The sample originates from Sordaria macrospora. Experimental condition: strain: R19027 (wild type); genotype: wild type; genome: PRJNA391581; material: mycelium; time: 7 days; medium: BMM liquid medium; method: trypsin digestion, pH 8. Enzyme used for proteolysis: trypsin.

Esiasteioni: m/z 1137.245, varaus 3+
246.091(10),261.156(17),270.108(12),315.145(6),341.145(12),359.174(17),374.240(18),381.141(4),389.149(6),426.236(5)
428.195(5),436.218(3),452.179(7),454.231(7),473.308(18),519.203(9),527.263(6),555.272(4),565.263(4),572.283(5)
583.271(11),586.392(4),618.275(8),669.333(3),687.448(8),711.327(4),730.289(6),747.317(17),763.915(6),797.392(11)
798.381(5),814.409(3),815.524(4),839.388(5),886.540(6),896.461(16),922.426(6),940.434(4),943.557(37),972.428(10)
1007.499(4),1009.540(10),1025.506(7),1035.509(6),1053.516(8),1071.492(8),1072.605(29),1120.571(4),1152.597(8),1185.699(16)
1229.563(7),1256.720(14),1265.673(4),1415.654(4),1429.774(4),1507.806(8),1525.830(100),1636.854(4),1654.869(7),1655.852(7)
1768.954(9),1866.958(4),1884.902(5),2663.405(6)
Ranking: {"NMLC(+57.02)VEPGAVGTWQVLEPGDALEGAQTIVLGGK": "almost certain, 99%"}
Mods: carbamidomethylation on C4; Bonds covered: 20 of 32; Source protein: Glucose-6-phosphate 1-epimerase (SMACR_04833, A0A8S8ZRA4); Order not fixed by the main ion series: N1-M2, P7-A9, G11-T12, Q14-L16, P18-D20, A21-L22, A25-Q26, G31-K33
Peak assignments: 246.091 b2; 261.156 y3; 270.108 int. PGD; 315.145 int. WQ; 341.145 int. PGDA; 359.174 b3; 374.240 y4; 389.149 int. C(+57.02)VE; 454.231 int. PGDAL; 473.308 y5; 519.203 b4; 583.271 int. PGDALE; 586.392 y6; 618.275 b5; 687.448 y7; 730.289 b6-17; 747.317 b6; 886.540 y9; 943.557 y10; 972.428 b9; 1071.492 b10; 1072.605 y11; 1229.563 b12; 1256.720 y13; 1415.654 b13; 1507.806 y16-18; 1525.830 y16; 1636.854 y17-18; 1654.869 y17; 1884.902 b17; 2663.405 y27